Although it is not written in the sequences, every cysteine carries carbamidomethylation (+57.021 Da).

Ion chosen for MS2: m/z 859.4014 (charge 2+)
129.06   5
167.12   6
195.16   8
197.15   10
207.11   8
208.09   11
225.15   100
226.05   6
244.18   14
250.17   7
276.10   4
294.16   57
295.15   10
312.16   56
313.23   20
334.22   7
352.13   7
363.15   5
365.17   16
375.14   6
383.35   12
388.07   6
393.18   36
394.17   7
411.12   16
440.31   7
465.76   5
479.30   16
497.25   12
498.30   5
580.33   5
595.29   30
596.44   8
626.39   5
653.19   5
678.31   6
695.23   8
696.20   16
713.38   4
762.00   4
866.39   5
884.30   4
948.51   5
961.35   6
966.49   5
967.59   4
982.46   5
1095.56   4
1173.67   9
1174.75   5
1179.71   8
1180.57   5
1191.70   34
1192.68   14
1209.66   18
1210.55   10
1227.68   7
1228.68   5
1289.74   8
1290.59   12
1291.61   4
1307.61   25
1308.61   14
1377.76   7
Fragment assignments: 244.18 is y2 +PK, 595.29 is y5 +PS(ph)S, 696.20 is y6 +T, 982.46 is y9 +NTA, 1210.55 is y11 +DL, 1307.61 is y12 +P, 225.15 is b2 +SH, 312.16 is b3 +S, 411.12 is b4 +V, 129.06 is y1-18, 497.25 is y5-98, 678.31 is y6-18, 1209.66 is y12-98, 1290.59 is y12-17, 207.11 is b2-18, 208.09 is b2-17, 294.16 is b3-18, 393.18 is b4-18, 197.15 is a2, 383.35 is a4, 596.44 is y5 iso1, 1291.61 is y12-17 iso1
Best hit: SHSVPDLNTATPS(ph)SPK (good, 90%) or SHSVPDLNTATPSS(ph)PK (speculative, 5%)
Modified residues: phosphorylation on S13; Share of listed intensity explained: 59%; Backbone bonds with an ion: 8 of 15; Source protein: Low affinity vacuolar monovalent cation/H(+) antiporter (VNX1, P42839); Observed mass: 1716.788 Da; Order taken from the database: S1-H2, D6-L7, N8-A10, P12-S14, P15-K16

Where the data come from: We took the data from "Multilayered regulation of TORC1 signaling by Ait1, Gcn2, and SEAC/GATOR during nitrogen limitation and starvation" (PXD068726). The sample was prepared from Saccharomyces cerevisiae. Digested with trypsin. MS instrument: Orbitrap Fusion Lumos. Expect fragment mass errors of up to 0.5 m/z.